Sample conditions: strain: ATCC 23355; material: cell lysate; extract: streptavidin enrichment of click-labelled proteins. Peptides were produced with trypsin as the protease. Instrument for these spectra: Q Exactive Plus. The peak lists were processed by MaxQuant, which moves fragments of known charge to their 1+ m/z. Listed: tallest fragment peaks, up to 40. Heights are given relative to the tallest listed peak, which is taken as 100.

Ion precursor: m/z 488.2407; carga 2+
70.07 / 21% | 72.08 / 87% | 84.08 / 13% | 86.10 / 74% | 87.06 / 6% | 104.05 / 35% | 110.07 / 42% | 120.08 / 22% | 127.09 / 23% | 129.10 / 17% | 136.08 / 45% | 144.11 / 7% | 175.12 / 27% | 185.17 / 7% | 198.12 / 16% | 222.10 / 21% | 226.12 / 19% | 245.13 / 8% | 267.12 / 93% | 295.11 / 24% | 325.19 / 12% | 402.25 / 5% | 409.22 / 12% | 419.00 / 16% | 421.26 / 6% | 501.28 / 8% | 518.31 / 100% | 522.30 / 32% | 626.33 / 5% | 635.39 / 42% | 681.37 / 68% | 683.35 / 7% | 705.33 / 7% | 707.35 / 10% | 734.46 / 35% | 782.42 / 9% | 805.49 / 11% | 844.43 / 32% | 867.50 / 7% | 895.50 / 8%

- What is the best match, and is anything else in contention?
  MYYPFVR - very strong, 99%

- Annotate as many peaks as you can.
  m/z 70.07: Imm-P
m/z 72.08: Imm-V
m/z 104.05: Imm-M
m/z 120.08: Imm-F
m/z 136.08: Imm-Y
m/z 175.12: y1
m/z 245.13: internal PF
m/z 267.12: a2
m/z 295.11: b2
m/z 421.26: y3
m/z 501.28: y4-NH3
m/z 518.31: y4
m/z 681.37: y5
m/z 844.43: y6

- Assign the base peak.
  The ion observed at m/z 518.31 is y4. It represents the last 4 residues (PFVR), charge 1+.